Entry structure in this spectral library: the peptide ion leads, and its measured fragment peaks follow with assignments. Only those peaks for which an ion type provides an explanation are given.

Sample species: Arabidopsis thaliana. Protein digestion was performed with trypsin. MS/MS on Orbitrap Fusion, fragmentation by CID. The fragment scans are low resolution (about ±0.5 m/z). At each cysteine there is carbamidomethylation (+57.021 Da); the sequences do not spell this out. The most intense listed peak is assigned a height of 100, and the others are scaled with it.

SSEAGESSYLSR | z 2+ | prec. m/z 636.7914
286.16,14 = b3-H2O
375.33,26 = b4 or y3
432.25,14 = b5
538.19,20 = y4
543.36,26 = b6-H2O
625.39,18 = y5
627.33,100 = precursor-H2O²⁺
712.52,67 = y6
841.43,22 = y7
898.65,69 = y8
899.63,19 = y8 isotope
969.60,69 = y9
1098.51,20 = b11 or y10
Chance of being right: 99%

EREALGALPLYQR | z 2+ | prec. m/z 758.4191
659.34,7 = y5-NH3
676.37,27 = y5
694.39,58 = y12²⁺
727.41,17 = b7
749.46,100 = precursor-H2O²⁺
789.55,10 = y6
840.62,13 = b8
842.56,7 = y7-H2O
917.43,9 = y8
1030.67,7 = y9
Chance of being right: 99%